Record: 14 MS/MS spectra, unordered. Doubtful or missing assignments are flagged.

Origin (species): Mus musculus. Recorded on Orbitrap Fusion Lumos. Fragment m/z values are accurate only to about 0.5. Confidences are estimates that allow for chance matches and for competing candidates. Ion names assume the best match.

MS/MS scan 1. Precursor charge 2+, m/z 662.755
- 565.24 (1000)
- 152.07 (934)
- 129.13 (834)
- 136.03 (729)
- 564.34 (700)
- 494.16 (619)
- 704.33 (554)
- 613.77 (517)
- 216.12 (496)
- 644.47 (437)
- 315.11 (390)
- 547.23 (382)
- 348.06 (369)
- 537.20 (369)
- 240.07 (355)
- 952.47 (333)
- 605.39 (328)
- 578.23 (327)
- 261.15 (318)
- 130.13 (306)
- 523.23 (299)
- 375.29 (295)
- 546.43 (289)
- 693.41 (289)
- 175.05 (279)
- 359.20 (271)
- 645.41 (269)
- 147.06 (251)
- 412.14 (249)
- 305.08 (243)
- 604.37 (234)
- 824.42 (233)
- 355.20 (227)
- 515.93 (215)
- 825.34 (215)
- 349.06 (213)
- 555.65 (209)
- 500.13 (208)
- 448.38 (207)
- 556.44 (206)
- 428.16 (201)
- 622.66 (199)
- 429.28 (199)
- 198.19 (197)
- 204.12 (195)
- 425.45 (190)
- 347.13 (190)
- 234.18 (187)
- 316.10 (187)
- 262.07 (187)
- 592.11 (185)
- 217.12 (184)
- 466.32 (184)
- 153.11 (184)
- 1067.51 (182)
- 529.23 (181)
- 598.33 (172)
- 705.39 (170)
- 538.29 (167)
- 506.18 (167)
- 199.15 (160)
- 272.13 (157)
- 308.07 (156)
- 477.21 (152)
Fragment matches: 147.06 = y1 +K; 204.12 = y2 +G; 261.15 = y3 +G; 375.29 = y4 +N; 506.18 = y5 +M; 704.33 = y7 +PT; 216.12 = b2 +KS; 129.13 = y1-H2O; 198.19 = b2-H2O; 523.23 = b5-H3PO4; 355.20 = a3; 412.14 = a4; 613.77 = precursor-H3PO4 2+; 705.39 = y7 isotope
Proposed peptide: KSS[Phospho]GT[Phospho]PTMNGGK (90%) / KS[Phospho]SGT[Phospho]PTMNGGK (5%)
Positional isomers that this scan does not fully resolve.
Formula: C46H83N15O24P2S | Matched intensity: 24% | Residues the ladder does not order: K1-S2, S3-T5, P6-T7

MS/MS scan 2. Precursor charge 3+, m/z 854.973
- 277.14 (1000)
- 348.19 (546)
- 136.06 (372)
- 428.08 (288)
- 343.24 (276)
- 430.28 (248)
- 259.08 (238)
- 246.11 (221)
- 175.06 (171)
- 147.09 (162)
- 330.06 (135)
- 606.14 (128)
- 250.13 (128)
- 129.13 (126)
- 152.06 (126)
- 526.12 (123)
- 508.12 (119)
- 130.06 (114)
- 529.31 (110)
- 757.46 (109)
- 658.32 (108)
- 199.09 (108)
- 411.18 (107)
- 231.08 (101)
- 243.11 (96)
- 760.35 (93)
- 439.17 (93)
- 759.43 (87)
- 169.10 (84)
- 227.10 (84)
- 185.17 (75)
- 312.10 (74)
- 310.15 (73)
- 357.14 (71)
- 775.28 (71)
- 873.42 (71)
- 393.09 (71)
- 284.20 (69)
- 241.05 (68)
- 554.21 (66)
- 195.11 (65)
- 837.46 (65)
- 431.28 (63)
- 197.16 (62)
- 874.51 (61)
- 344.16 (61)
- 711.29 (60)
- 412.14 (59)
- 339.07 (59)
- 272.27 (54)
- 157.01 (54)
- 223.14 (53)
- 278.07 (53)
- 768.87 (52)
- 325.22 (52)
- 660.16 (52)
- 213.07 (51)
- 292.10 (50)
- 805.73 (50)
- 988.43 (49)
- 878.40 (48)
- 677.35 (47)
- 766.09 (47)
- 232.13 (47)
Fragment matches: none made
Proposed peptide: no peptide assigned

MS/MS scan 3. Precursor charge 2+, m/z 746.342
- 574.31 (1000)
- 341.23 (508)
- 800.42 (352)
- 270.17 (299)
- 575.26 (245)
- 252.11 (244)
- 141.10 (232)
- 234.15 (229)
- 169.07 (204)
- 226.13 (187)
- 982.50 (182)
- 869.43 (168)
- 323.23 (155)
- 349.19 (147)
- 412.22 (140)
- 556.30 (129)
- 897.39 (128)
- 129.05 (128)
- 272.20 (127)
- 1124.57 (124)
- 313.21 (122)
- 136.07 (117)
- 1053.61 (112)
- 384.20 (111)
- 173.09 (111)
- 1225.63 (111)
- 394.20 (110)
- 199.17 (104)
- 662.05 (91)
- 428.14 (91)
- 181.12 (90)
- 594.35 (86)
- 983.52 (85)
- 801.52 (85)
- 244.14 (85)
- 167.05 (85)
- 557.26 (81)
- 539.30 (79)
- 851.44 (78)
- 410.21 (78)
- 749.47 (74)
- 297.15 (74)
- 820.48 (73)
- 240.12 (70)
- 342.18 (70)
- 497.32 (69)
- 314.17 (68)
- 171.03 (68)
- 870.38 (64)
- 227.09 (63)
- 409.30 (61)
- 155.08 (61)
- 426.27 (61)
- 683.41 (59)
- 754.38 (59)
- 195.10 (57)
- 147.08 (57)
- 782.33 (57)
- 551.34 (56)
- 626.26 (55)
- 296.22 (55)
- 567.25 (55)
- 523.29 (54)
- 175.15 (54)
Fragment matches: 147.08 = y1 +K; 234.15 = y2 +S; 349.19 = y3 +D; 574.31 = y5 +PQ; 800.42 = y7 +PE; 169.07 = b2 +AP; 270.17 = b3 +T; 341.23 = b4 +A; 412.22 = b5 +A; 129.05 = y1-H2O; 556.30 = y5-H2O; 782.33 = y7-H2O; 869.43 = y8-H3PO4; 982.50 = y9-H3PO4; 1053.61 = y10-H3PO4; 567.25 = y10-H2O 2+; 1124.57 = y11-H3PO4; 1225.63 = y12-H3PO4; 252.11 = b3-H2O; 323.23 = b4-H2O; 394.20 = b5-H2O; 594.35 = b7-H3PO4; 820.48 = b9-H3PO4; 141.10 = a2; 313.21 = a4; 384.20 = a5; 497.32 = a6; 575.26 = y5 isotope; 801.52 = y7 isotope; 870.38 = y8-H3PO4 isotope; 983.52 = y9-H3PO4 isotope
Proposed peptide: APTAALS[Phospho]PEPQDSK (99%)
Formula: C60H99N16O26P | Matched intensity: 68% | Residues the ladder does not order: A1-P2, L6-S7, P8-E9, P10-Q11

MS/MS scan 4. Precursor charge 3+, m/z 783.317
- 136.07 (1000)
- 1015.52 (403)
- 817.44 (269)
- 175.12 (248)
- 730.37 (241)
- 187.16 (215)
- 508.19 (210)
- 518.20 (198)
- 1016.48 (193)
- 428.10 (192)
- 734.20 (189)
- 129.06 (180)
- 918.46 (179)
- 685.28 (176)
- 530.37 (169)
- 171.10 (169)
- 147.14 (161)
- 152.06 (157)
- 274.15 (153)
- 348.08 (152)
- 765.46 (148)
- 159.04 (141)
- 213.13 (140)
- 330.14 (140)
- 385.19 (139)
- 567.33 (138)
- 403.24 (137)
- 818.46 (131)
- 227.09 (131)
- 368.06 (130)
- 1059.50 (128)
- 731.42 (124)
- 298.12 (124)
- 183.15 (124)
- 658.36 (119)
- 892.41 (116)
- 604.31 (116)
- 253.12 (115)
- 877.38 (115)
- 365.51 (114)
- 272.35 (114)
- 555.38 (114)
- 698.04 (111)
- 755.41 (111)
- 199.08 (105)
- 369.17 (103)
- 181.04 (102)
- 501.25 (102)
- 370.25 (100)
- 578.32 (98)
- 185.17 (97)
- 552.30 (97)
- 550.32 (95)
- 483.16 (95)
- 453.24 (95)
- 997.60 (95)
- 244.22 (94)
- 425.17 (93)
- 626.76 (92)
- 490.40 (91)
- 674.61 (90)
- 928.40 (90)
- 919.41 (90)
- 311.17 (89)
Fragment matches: 175.12 = y1 +R; 274.15 = y2 +V; 403.24 = y3 +E; 518.20 = y4 +D; 730.37 = y6 +PD; 817.44 = y7 +S; 918.46 = y8 +T; 1015.52 = y9 +P; 368.06 = b3 +S[Phospho]LS; 501.25 = y4-NH3; 183.15 = b2-H3PO4; 136.07 = b3-H3PO4 2+; 877.38 = b8-H2O; 658.36 = b12-H2O 2+; 253.12 = a2; 731.42 = y6 isotope; 818.46 = y7 isotope; 919.41 = y8 isotope; 1016.48 = y9 isotope
Proposed peptide: S[Phospho]LSNSNPDISGT[Phospho]PTSPDDEVR (35%) / S[Phospho]LSNS[Phospho]NPDISGTPTSPDDEVR (15%) / SLS[Phospho]NSNPDISGT[Phospho]PTSPDDEVR (10%) / SLSNS[Phospho]NPDISGT[Phospho]PTSPDDEVR (10%) / none of these (30%)
Positional isomers that this scan does not fully resolve.

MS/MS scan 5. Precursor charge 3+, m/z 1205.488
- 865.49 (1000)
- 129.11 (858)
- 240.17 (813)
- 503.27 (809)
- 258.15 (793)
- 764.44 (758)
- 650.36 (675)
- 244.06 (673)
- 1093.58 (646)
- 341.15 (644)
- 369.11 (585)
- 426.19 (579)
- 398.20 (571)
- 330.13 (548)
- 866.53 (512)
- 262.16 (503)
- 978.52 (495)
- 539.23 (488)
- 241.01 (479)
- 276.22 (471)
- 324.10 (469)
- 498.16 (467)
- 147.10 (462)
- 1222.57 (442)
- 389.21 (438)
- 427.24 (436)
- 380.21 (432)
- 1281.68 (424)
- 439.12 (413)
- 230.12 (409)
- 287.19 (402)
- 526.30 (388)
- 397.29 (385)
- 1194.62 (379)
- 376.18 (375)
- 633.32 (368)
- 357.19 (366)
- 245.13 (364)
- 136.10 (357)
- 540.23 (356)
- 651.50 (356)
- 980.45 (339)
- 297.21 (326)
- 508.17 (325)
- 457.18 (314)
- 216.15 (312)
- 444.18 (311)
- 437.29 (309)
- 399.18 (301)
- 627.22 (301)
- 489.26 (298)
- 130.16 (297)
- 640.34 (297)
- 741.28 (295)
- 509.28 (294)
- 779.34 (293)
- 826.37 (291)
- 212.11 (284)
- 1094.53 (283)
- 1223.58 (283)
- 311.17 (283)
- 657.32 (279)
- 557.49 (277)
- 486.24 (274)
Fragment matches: 147.10 = y1 +K; 276.22 = y2 +E; 389.21 = y3 +L; 503.27 = y4 +N; 650.36 = y5 +F; 764.44 = y6 +N; 865.49 = y7 +T; 978.52 = y8 +I; 1093.58 = y9 +D; 1194.62 = y10 +T; 1281.68 = y11 +S; 258.15 = b2 +EQ; 129.11 = y1-H2O; 486.24 = y4-NH3; 341.15 = b3-H2O; 398.20 = b4-H2O; 657.32 = b6-H2O; 1222.57 = b11-H2O; 640.34 = b12-H2O 2+; 230.12 = a2; 651.50 = y5 isotope; 866.53 = y7 isotope; 1094.53 = y9 isotope; 1223.58 = b11-H2O isotope
Proposed peptide: EQTGQMADHLEGLS[Phospho]S[Phospho]DDEETSTDITNFNLEK (25%) / EQT[Phospho]GQMADHLEGLSS[Phospho]DDEETSTDITNFNLEK (20%) / EQT[Phospho]GQMADHLEGLS[Phospho]SDDEETSTDITNFNLEK (20%) / EQTGQMADHLEGLS[Phospho]SDDEET[Phospho]STDITNFNLEK (5%) / none of these (30%)
Positional isomers that this scan does not fully resolve.

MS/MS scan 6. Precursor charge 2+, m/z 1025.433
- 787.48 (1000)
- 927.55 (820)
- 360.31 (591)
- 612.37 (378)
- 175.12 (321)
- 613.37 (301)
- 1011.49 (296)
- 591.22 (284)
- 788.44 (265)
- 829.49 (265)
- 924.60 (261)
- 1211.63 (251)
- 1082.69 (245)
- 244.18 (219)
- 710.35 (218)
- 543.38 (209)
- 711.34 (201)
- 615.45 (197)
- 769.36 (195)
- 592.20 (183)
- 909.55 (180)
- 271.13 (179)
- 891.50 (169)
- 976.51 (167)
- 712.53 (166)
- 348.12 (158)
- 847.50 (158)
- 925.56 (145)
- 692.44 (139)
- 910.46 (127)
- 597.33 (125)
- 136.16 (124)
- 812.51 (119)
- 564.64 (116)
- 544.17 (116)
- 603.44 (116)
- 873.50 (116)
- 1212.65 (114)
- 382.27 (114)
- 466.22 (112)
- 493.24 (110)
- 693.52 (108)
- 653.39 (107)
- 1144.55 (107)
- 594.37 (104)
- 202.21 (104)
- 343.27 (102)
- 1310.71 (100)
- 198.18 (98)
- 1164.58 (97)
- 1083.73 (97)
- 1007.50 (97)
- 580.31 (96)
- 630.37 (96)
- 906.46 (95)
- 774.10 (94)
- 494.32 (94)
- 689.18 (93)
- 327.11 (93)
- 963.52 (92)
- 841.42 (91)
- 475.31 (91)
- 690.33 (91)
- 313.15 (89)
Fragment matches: 175.12 = y1 +R; 360.31 = y3 +GK; 475.31 = y4 +D; 603.44 = y5 +Q; 787.48 = y7 +PS; 924.60 = y8 +H; 1011.49 = y9 +S; 1082.69 = y10 +A; 1211.63 = y11 +E; 1310.71 = y12 +V; 841.42 = y15 2+ +QEN; 202.21 = b2 +SN; 343.27 = y3-NH3; 769.36 = y7-H2O; 906.46 = y8-H2O; 271.13 = b3-H3PO4; 976.51 = precursor-H3PO4 2+; 788.44 = y7 isotope; 925.56 = y8 isotope; 1083.73 = y10 isotope; 1212.65 = y11 isotope
Proposed peptide: SNS[Phospho]QENVEASHPSQDGKR (85%) / S[Phospho]NSQENVEASHPSQDGKR (15%)
Positional isomers that this scan does not fully resolve.
Formula: C77H125N28O36P | Matched intensity: 41% | Residues the ladder does not order: S1-N2, Q4-N6, P12-S13, G16-K17

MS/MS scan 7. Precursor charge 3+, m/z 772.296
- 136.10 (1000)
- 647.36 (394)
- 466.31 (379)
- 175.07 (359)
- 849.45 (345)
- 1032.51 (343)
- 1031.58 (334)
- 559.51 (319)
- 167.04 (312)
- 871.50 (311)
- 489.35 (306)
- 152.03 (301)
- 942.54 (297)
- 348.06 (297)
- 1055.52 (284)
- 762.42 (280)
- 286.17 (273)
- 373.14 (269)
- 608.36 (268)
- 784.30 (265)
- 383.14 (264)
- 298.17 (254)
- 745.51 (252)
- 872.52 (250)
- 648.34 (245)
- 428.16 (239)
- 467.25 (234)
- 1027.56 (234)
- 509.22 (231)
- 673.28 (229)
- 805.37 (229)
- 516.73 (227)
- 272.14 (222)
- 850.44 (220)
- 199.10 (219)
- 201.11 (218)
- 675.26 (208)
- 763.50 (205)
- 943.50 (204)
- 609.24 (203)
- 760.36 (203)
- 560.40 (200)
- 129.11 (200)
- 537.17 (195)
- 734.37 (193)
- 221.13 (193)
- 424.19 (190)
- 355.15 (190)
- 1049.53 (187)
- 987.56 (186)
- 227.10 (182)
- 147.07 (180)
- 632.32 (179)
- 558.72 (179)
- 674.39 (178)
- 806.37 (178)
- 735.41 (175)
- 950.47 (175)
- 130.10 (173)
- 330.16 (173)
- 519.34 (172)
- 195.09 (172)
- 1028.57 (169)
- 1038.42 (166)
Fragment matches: 175.07 = y1 +R; 489.35 = y4 +SVQ; 560.40 = y5 +A; 647.36 = y6 +S; 762.42 = y7 +D; 849.45 = y8 +S; 950.47 = y9 +T; 286.17 = y2-NH3; 201.11 = b2-H3PO4; 298.17 = b3-H3PO4; 850.44 = y8 isotope
Proposed peptide: MS[Phospho]PMGTASGSNS[Phospho]PTSDSASVQR (65%) / MSPMGTAS[Phospho]GSNS[Phospho]PTSDSASVQR (10%) / MSPMGT[Phospho]ASGSNS[Phospho]PTSDSASVQR (5%) / none of these (20%)
Positional isomers that this scan does not fully resolve.

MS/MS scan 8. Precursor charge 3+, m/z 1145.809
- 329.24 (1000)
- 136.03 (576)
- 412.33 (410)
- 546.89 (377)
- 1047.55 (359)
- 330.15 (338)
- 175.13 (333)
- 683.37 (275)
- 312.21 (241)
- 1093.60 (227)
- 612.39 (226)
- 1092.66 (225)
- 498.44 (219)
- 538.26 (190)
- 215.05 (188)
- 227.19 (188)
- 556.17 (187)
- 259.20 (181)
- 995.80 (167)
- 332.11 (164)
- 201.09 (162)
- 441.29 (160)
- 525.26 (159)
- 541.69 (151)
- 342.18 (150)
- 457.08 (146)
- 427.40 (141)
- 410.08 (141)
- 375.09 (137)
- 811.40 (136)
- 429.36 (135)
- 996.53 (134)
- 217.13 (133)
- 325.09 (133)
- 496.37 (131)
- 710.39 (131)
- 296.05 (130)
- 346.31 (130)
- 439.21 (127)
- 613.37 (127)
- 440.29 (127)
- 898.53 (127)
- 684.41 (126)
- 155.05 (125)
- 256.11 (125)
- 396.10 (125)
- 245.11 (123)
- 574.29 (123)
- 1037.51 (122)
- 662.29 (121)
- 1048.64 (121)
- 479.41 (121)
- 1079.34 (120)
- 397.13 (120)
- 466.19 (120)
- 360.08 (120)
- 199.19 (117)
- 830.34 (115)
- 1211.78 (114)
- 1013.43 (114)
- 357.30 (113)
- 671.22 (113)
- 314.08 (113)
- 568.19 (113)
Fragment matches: none made
Proposed peptide: none found

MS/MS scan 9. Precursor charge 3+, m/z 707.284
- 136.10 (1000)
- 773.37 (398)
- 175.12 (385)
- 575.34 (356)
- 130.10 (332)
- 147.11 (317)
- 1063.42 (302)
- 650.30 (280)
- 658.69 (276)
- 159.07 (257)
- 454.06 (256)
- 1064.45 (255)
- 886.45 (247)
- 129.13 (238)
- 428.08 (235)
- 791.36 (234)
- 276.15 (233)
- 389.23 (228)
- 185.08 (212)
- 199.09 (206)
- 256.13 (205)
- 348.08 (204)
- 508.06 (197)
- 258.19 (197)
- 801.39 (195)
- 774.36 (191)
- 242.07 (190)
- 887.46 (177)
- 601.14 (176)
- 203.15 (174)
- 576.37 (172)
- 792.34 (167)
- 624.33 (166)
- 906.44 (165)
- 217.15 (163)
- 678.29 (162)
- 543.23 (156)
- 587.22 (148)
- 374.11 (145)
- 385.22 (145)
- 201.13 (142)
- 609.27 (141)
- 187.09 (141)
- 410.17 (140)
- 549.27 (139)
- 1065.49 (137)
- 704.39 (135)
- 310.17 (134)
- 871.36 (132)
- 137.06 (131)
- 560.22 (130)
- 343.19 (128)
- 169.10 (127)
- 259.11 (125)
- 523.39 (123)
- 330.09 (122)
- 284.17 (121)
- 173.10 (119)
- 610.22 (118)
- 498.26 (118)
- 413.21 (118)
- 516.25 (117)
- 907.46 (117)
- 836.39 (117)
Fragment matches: 147.11 = y1 +K; 276.15 = y2 +E; 389.23 = y3 +L; 575.34 = y5 +GE; 704.39 = y6 +E; 791.36 = y7 +S; 203.15 = b2 +DS; 374.11 = b4 +GN; 560.22 = b5 +W; 773.37 = b14 2+; 129.13 = y1-H2O; 130.10 = y1-NH3; 258.19 = y2-H2O; 886.45 = y8-H2O; 185.08 = b2-H2O; 242.07 = b3-H2O; 175.12 = a2; 159.07 = imm. W; 576.37 = y5 isotope
Proposed peptide: DSGNWDTSGS[Phospho]ELSEGELEK (30%) / DSGNWDTSGSELS[Phospho]EGELEK (25%) / DSGNWDTS[Phospho]GSELSEGELEK (20%) / DSGNWDT[Phospho]SGSELSEGELEK (15%)
Positional isomers that this scan does not fully resolve.

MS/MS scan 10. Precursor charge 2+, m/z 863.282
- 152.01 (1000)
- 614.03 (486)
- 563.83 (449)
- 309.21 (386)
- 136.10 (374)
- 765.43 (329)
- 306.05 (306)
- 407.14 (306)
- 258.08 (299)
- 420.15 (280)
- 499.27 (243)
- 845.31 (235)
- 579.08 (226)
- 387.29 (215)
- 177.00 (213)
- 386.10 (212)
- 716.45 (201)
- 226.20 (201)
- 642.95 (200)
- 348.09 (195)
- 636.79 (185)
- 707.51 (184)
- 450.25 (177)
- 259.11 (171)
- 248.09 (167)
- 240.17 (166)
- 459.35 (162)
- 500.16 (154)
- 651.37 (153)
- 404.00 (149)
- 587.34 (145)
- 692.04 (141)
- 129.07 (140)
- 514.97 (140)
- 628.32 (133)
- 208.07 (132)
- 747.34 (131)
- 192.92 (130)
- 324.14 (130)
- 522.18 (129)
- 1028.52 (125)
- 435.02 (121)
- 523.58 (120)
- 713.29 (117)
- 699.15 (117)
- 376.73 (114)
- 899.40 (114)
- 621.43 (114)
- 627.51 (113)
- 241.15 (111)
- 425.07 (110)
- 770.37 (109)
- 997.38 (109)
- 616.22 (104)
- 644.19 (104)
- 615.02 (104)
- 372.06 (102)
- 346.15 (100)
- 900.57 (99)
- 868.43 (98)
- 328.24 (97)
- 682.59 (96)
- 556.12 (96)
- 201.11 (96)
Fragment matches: none made
Proposed peptide: unidentified

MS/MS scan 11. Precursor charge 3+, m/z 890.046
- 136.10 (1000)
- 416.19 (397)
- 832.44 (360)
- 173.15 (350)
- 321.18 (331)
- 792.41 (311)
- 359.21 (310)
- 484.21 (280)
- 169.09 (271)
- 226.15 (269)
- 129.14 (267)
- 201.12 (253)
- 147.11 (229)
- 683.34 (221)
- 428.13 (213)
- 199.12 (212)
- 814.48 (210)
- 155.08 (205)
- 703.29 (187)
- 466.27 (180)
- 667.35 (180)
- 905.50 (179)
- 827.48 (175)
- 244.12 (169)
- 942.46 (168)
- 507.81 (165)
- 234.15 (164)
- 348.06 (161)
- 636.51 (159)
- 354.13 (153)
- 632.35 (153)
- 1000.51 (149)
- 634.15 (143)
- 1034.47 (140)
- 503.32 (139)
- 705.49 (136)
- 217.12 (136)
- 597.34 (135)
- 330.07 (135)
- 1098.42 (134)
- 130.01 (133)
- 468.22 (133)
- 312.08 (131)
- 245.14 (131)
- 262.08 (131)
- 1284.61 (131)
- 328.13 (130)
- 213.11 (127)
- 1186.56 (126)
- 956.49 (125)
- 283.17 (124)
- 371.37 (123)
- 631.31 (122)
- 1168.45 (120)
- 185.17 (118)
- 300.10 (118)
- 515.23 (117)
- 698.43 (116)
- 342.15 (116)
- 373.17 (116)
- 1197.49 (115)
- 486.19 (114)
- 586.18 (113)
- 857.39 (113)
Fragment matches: 147.11 = y1 +K; 234.15 = y2 +S; 321.18 = y3 +S; 484.21 = y4 +Y; 597.34 = y5 +L; 698.43 = y6 +T; 827.48 = y7 +E; 956.49 = y8 +E; 201.12 = b2 +SL; 667.35 = b6; 814.48 = b7 +F; 942.46 = b8 +Q; 1186.56 = b10 +DE; 792.41 = b13 2+ +TDT[Phospho]; 129.14 = y1-H2O; 217.12 = y2-NH3; 466.27 = y4-H2O; 173.15 = a2; 1168.45 = y10-H3PO4 or b10-H2O; 136.10 = imm. Y
Proposed peptide: SLLSHEFQDETDT[Phospho]EEETLYSSK (70%) / SLLSHEFQDET[Phospho]DTEEETLYSSK (25%)
Positional isomers that this scan does not fully resolve.

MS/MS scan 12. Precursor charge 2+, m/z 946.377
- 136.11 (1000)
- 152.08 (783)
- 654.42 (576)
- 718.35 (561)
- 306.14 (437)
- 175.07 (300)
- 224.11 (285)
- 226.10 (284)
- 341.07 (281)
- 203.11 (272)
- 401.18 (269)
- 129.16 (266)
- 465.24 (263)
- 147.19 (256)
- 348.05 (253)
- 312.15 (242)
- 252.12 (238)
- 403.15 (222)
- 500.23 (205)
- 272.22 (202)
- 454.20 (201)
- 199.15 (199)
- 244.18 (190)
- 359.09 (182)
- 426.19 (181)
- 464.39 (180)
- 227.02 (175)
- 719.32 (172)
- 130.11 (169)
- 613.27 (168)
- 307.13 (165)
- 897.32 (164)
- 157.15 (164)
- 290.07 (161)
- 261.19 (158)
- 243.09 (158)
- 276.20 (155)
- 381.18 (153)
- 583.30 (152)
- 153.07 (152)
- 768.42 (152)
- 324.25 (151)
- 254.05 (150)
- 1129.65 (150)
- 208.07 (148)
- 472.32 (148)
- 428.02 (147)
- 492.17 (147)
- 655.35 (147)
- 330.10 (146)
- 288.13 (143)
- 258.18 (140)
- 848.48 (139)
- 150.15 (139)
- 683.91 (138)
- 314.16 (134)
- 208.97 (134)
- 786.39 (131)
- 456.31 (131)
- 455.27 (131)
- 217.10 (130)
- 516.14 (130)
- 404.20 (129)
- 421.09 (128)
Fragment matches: 147.19 = y1 +K; 261.19 = y2 +N; 465.24 = y4 +M[Oxidation]G; 718.35 = y7 +PGV; 203.11 = b2 +SD; 290.07 = b3 +S; 129.16 = y1-H2O; 243.09 = y2-H2O; 244.18 = y2-NH3; 272.22 = b3-H2O; 359.09 = b4-H2O; 472.32 = b5-H2O; 175.07 = a2; 719.32 = y7 isotope
Proposed peptide: SDSSLET[Phospho]MENPGVM[Oxidation]GNK (70%) / SDSS[Phospho]LETMENPGVM[Oxidation]GNK (15%) / none of these (15%)
Positional isomers that this scan does not fully resolve.

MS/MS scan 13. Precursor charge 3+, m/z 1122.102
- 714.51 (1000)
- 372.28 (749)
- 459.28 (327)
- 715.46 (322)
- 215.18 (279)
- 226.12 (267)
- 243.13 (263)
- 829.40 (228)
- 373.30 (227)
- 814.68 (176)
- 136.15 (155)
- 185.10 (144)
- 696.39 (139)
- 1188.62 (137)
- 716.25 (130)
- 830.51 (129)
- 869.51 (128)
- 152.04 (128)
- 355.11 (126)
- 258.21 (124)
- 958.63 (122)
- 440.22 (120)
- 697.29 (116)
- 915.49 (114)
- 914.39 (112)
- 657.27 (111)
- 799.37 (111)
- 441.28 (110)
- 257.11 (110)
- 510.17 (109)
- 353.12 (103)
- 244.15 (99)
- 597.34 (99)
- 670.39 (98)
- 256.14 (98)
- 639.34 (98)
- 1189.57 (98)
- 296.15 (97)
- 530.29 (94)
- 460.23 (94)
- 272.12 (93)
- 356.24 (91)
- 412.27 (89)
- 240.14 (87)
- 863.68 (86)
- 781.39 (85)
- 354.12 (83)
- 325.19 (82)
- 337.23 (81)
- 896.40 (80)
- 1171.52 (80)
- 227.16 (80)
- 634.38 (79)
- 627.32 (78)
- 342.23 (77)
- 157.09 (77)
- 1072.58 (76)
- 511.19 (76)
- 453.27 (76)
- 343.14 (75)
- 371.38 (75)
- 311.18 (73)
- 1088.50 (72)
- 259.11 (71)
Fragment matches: none made
Proposed peptide: no peptide assigned

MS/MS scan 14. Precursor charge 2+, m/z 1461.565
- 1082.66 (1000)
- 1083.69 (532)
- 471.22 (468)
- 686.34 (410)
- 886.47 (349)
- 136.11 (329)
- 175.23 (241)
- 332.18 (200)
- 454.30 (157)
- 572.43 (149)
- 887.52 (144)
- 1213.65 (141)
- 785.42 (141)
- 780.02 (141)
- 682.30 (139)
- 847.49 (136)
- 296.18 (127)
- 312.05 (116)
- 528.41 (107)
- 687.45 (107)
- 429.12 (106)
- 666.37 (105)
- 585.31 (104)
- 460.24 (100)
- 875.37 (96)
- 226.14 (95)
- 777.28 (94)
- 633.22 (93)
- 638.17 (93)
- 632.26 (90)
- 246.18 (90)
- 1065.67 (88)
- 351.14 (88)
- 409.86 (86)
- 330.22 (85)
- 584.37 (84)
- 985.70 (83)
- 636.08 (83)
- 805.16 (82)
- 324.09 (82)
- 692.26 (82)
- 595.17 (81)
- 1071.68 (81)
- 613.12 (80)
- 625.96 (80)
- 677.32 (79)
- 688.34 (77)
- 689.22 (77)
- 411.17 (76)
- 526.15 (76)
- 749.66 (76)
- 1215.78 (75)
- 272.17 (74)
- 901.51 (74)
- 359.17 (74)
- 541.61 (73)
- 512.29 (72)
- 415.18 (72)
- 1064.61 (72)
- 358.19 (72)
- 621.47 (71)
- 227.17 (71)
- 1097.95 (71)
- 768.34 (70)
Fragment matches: none made
Proposed peptide: not identified